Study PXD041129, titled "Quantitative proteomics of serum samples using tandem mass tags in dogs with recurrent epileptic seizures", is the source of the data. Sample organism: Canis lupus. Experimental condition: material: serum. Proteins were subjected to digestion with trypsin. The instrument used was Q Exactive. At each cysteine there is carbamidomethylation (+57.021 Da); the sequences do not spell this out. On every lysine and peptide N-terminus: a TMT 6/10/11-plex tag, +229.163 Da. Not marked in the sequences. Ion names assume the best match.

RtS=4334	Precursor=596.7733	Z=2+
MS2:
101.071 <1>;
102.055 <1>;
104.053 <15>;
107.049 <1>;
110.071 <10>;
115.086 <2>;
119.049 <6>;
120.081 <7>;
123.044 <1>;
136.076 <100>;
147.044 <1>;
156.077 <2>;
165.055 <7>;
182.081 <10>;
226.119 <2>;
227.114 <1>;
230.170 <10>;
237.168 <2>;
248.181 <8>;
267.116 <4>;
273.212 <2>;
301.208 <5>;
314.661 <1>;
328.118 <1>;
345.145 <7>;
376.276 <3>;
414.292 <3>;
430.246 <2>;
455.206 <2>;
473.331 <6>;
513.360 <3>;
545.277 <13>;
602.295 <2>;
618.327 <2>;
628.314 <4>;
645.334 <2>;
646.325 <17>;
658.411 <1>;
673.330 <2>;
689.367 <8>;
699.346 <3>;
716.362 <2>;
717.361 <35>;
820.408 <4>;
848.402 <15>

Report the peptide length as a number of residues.
8 amino acid residues.

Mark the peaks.
182.081 (y1 +Y), 345.145 (y2 +Y), 301.208 (b1 +A), 430.246 (b2 +E), 545.277 (b3 +D), 646.325 (b4 +T), 717.361 (b5 +A), 848.402 (b6 +M), 628.314 (b4-H2O), 699.346 (b5-H2O), 273.212 (a1), 618.327 (a4), 689.367 (a5), 820.408 (a6), 102.055 (E immonium), 104.053 (M immonium), 136.076 (Y immonium), 230.170 (intact tag)

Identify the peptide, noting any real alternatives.
AEDTAMYY
Confidence: 0.99

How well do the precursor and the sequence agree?
theoretical_mz=596.7733; error=0.0 ppm.

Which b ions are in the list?
b1, b2, b3, b4, b5 and b6.